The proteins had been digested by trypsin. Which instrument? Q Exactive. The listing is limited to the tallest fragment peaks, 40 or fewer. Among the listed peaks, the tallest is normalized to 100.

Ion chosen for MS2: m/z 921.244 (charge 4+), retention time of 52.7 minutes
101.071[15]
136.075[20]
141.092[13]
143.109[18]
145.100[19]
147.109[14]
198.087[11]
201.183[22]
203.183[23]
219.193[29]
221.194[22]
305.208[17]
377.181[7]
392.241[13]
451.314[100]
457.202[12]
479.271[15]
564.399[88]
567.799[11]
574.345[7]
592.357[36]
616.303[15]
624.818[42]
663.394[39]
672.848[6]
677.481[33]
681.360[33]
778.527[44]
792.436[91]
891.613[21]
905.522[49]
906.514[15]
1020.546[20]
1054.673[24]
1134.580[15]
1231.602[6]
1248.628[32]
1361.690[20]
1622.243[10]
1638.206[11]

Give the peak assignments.
y1 +K(itraq8) (451.314), y2 +L (564.399), y3 +L (677.481), y4 +T (778.527), y5 +L (891.613), y6 +Y (1054.673), b1 +(itraq8)-S (392.241), b2 +S (479.271), b3 +I (592.357), b4 +A (663.394), b5 +E (792.436), b6 +L (905.522), b7 +N(deam) (1020.546), b8 +N (1134.580), b9 +N (1248.628), b3-H2O (574.345), b9-NH3 (1231.602), int(TFQ) (377.181), int(LN(deam)NN) (457.202), immonium Q (101.071), immonium Y (136.075), intact tag (305.208)

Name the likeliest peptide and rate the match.
  (itraq8)-SSIAELN(deam)NNIQSVSDTSSVTFQYLTLLK(itraq8) (confidence 0.95)

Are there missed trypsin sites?
No, none.